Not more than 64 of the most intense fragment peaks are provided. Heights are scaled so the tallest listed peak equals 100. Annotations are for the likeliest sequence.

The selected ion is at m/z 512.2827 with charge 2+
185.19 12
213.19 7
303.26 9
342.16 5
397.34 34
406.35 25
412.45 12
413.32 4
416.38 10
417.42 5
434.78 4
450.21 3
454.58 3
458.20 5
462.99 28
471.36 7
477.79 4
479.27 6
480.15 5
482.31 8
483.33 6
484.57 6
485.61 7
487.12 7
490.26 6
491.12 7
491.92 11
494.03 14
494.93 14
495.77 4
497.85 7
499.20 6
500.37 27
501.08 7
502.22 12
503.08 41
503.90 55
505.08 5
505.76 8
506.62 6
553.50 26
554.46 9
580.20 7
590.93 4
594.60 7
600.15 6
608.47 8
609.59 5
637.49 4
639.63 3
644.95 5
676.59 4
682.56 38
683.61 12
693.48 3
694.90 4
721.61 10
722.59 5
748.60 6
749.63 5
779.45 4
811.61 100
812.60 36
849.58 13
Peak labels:
303.26 y2
416.38 y3
553.50 y4
682.56 y5
811.61 y6
406.35 y6²⁺
462.99 y7²⁺
471.36 b4
608.47 b5
721.61 b6
849.58 b7
397.34 y6-H2O²⁺
185.19 a2
503.08 precursor-H2O²⁺
554.46 y4 isotope
683.61 y5 isotope
722.59 b6 isotope
812.60 y6 isotope
Interpretation: VIEEHIQR [firm]
Mods: none | Elemental formula: C44H74N14O14 | Monoisotopic mass: 1022.5509 Da | Explained intensity: 54% | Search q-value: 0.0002 | Residues whose order the peaks leave open: none

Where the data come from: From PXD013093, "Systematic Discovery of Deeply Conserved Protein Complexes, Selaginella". Sampled organism(s): Selaginella moellendorffii. enzyme=trypsin. The instrument was Orbitrap Fusion Lumos. Fragment m/z values are accurate only to about 0.5.